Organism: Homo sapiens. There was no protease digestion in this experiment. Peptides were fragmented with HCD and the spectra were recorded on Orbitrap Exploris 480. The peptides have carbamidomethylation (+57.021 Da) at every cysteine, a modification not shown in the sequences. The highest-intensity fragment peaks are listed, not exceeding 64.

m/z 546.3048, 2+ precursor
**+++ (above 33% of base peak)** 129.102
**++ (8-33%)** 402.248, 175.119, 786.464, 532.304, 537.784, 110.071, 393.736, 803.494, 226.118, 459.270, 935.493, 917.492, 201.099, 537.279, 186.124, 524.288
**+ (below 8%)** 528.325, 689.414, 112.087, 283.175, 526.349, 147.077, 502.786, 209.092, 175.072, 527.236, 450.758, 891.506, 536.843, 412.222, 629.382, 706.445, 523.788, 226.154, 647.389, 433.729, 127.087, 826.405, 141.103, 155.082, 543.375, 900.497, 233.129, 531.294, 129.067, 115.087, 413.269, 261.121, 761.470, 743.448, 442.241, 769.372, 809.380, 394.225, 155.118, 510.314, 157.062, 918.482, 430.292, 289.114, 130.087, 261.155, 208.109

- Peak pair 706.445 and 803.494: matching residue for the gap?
  It works out to 97.049, which fits proline (P) (residue mass 97.053).

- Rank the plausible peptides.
  SSNPYLVRR
Reliability: 0.99

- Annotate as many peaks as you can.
  112.087 → imm. R-NH3
147.077 → a2
157.062 → b2-H2O
175.072 → b2
175.119 → y1
261.121 → a3
289.114 → b3
393.736 → y6-NH3(2+)
402.248 → y6(2+)
413.269 → y3-NH3
430.292 → y3
450.758 → y7-NH3(2+)
459.270 → y7(2+)
502.786 → y8(2+)
526.349 → y4-NH3
537.784 → precursor-NH3(2+)
543.375 → y4
629.382 → internal PYLVR
689.414 → y5-NH3
706.445 → y5
786.464 → y6-NH3
803.494 → y6
900.497 → y7-NH3
917.492 → b8

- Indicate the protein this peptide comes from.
  Metastasis-associated protein MTA2 (MTA2, O94776), residues 18 to 26.

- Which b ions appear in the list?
  b2, b3 and b8.

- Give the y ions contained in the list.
  y1, y3, y4, y5, y6, y7 and y8.